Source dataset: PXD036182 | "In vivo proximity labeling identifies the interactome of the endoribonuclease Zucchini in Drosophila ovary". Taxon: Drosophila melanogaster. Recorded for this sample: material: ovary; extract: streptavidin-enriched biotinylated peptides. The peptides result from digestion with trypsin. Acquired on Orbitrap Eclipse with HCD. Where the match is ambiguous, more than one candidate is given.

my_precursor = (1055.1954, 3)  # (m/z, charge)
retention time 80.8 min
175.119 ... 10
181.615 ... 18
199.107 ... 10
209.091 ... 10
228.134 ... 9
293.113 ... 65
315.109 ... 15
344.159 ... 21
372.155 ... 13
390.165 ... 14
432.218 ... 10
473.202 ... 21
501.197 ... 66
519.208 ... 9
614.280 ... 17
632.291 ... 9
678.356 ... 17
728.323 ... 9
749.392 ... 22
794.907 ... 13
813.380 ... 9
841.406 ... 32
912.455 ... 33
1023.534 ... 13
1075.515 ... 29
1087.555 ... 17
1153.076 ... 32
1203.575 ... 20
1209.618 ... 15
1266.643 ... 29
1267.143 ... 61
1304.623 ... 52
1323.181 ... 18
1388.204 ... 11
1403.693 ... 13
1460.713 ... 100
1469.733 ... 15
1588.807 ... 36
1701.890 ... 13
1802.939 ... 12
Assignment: EPYEINLMEELTLKGVTQYYAFVQER (99%)
Mods: none
Theoretical neutral mass: 3162.5584 Da
Precursor error: +1.9 ppm
Bond coverage: 19 of 25
Organism: Drosophila melanogaster
Order not shown by the fragments: E1-Y3, E9-L11, F22-V23, Q24-E25
Ions assigned: y1 at 175.12, a2 at 199.11, b2-18 at 209.09, int IN at 228.13, int YE at 293.11, b3-18 at 372.16, b3 at 390.17, y3 at 432.22, b4-18 at 501.20, b4 at 519.21, b5-18 at 614.28, b5 at 632.29, y5 at 678.36, b6-18 at 728.32, y6 at 749.39, y13(2+) at 794.91, b7-18 at 841.41, y7 at 912.46, y8 at 1075.52, y18(2+) at 1087.56, y19(2+) at 1153.08, y9 at 1203.58, y20(2+) at 1209.62, y21(2+) at 1266.64, y21(2+) iso1 at 1267.14, y10 at 1304.62, y22(2+) at 1323.18, y11 at 1403.69, y12 at 1460.71, y13 at 1588.81, y14 at 1701.89, y15 at 1802.94